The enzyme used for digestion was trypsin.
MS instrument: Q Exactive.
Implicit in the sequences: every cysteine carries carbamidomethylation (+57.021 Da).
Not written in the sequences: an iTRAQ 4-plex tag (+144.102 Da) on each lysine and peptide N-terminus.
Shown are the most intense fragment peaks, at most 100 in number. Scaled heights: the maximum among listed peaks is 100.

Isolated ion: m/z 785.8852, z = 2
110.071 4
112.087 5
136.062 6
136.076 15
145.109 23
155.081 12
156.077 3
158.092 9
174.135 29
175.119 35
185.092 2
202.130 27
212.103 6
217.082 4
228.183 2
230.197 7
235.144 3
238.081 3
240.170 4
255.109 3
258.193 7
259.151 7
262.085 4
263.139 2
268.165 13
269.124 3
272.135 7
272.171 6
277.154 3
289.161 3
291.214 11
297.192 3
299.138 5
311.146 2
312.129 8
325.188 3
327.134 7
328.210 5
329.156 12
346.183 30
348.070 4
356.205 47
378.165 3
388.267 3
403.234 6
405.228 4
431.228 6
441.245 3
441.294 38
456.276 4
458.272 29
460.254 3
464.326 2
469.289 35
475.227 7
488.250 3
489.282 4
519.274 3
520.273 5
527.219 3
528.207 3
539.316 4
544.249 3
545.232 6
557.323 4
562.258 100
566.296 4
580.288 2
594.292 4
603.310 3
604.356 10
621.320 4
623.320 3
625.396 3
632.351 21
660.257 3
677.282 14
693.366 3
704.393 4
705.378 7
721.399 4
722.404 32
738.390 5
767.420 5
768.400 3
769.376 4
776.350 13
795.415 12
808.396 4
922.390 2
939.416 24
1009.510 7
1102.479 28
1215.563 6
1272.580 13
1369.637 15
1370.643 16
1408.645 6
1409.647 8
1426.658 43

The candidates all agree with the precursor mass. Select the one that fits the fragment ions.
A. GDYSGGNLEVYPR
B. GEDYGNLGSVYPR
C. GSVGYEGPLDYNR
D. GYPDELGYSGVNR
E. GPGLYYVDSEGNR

The peptide is GPGLYYVDSEGNR (E).

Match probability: 99%
Explained peaks:
- imm(R-NH3), 112.087
- imm(Y), 136.076
- intact tag, 145.109
- internal PG, 155.081
- y1-NH3, 158.092
- a1, 174.135
- y1, 175.119
- b1, 202.130
- internal SE, 217.082
- internal YV-CO, 235.144
- internal YV, 263.139
- internal PGL, 268.165
- y2-NH3, 272.135
- internal LY, 277.154
- y2, 289.161
- internal YY-CO, 299.138
- internal YY, 327.134
- a3, 328.210
- y3-NH3, 329.156
- y3, 346.183
- b3, 356.205
- internal YVD, 378.165
- internal PGLY, 431.228
- a4, 441.294
- b4, 469.289
- y4, 475.227
- y5-H2O, 544.249
- y5-NH3, 545.232
- y5, 562.258
- internal PGLYY, 594.292
- a5, 604.356
- b5, 632.351
- y6-NH3, 660.257
- y6, 677.282
- a6, 767.420
- y7, 776.350
- b6, 795.415
- y8-NH3, 922.390
- y8, 939.416
- b8, 1009.510
- y9, 1102.479
- y10, 1215.563
- y11, 1272.580
- y12, 1369.637
- y12+i, 1370.643